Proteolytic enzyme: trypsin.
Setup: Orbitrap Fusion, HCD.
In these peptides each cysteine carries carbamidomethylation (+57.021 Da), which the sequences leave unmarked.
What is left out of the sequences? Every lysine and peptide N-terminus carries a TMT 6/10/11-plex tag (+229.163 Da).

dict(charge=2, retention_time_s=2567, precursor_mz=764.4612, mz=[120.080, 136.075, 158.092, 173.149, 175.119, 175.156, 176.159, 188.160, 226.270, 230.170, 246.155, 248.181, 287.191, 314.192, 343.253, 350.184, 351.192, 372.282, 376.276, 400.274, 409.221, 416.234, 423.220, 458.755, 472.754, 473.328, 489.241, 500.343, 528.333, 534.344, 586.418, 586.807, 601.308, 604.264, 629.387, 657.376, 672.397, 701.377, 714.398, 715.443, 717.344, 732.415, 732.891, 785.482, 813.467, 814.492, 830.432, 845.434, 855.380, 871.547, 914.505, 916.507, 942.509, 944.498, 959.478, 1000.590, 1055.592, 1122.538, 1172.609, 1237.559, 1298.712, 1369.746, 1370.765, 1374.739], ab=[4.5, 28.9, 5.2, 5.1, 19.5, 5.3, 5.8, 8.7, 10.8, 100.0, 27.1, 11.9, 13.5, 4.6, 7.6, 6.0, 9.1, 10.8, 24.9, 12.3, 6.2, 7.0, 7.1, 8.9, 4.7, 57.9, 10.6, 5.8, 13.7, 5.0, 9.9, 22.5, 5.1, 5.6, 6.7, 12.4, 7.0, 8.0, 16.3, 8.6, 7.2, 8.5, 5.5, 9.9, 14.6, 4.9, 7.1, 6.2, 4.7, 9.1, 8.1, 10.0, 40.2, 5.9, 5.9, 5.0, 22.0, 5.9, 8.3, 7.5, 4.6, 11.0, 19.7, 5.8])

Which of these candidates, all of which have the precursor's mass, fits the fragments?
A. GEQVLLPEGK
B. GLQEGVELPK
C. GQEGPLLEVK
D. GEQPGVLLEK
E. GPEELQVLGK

GLQEGVELPK, listed as B. Matched b and y ions by option: 3 for A, 12 for B, 3 for C, 3 for D and 2 for E.

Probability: 0.99
Annotation: 230.170 [whole tag], 287.191 [b1], 372.282 [a2], 376.276 [y1], 400.274 [b2], 473.328 [y2], 500.343 [a3], 528.333 [b3], 657.376 [b4], 714.398 [b5], 813.467 [b6], 871.547 [y6], 942.509 [b7], 1000.590 [y7], 1055.592 [b8]